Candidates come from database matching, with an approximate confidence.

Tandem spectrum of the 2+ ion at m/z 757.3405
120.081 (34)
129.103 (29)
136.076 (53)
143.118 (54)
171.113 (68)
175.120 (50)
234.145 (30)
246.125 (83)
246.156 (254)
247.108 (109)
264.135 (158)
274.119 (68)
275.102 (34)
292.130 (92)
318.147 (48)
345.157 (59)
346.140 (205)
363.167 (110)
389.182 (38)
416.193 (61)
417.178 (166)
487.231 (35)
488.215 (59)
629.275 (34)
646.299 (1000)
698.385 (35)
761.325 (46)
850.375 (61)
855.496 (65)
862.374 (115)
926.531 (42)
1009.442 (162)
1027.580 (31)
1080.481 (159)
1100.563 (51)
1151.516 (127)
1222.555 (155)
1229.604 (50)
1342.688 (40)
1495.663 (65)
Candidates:
#1 QYAAAFTDPGMDAR (confident, 99%)
Modifications: none; Calculated mass: 1512.6667 Da; Error: -0.2 ppm; Share of listed intensity explained: 80%; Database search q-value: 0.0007; Source protein: carbonic anhydrase (mtcA1, A0ABY3Z9C0); Location: 34-47; Organism: Streptomyces rimosus; Neutral mass: 1512.666 Da
Ions assigned: 175.120 -> y1+; 246.156 -> y2+; 646.299 -> y6+; 761.325 -> y7+; 862.374 -> y8+; 1009.442 -> y9+; 1080.481 -> y10+; 1151.516 -> y11+; 1222.555 -> y12+; 292.130 -> b2+; 363.167 -> b3+; 629.275 -> y6-NH3+; 274.119 -> b2-H2O+; 275.102 -> b2-NH3+; 345.157 -> b3-H2O+; 346.140 -> b3-NH3+; 416.193 -> b4-H2O+; 417.178 -> b4-NH3+; 487.231 -> b5-H2O+; 488.215 -> b5-NH3+; 850.375 -> b8-H2O+; 264.135 -> a2+; 120.081 -> imm. F; 136.076 -> imm. Y

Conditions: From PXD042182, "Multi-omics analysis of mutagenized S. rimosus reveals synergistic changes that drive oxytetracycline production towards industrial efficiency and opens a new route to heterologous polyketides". Source species: Streptomyces rimosus subsp. rimosus. Experimental condition: material: cells. Digest: trypsin. These spectra were measured on Q Exactive HF. Note that fragments of known charge are reported as if singly charged.